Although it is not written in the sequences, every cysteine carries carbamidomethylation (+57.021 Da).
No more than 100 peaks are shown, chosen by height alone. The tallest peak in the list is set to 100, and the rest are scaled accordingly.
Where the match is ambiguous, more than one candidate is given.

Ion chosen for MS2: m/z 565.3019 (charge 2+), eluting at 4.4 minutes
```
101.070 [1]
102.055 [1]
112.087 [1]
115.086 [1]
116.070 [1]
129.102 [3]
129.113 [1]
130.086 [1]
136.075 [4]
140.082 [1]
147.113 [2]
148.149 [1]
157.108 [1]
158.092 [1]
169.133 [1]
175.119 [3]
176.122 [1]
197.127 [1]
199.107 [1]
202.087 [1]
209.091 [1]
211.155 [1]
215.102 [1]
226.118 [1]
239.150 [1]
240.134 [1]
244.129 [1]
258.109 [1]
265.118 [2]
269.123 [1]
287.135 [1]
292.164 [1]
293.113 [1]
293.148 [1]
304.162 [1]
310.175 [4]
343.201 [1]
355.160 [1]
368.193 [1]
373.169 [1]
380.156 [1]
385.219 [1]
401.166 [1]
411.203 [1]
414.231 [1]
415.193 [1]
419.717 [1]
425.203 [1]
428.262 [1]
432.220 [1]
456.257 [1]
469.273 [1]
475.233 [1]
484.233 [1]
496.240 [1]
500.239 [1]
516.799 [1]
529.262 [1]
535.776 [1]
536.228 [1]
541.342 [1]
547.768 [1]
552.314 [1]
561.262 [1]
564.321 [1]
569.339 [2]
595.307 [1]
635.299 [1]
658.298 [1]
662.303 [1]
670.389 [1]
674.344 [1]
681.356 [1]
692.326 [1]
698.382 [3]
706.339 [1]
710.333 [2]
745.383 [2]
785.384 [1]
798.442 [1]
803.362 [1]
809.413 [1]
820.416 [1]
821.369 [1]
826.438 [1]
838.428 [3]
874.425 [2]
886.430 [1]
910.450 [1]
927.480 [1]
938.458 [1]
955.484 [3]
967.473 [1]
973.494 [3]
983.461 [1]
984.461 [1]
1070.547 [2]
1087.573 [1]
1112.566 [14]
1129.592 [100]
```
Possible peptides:
* RVEALEQER | fairly confident
Modified residues: none; Monoisotopic mass: 1128.5887 Da; Error: +0.5 ppm; Bonds covered: 8 of 8; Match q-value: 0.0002
Peaks accounted for:
precursor 1129.592
y1 175.119
b6 698.382
y8 973.494
b8 955.484
y7 874.425
b5 569.339
y6 745.383
y3 432.220
b7 826.438
b3 385.219
y1-H2O 157.108
y1-NH3 158.092
b4 456.257
a6 670.389
y5 674.344
Imm-E 102.055
Imm-R-NH3 112.087
y2-NH3 287.135
b6-NH3 681.356
a5 541.342
y3-NH3 415.193
a7 798.442
b8-NH3 938.458
y2 304.162
b7-NH3 809.413
b5-NH3 552.314
y4 561.262
Imm-Q 101.070
b2-NH3 239.150
a1 129.113
y1 M+1 176.122
a4 428.262
b3-NH3 368.193

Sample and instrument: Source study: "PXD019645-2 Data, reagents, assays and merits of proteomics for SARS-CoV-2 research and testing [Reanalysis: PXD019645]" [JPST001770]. Proteins were digested with trypsin. Source instrument: Orbitrap Fusion Lumos.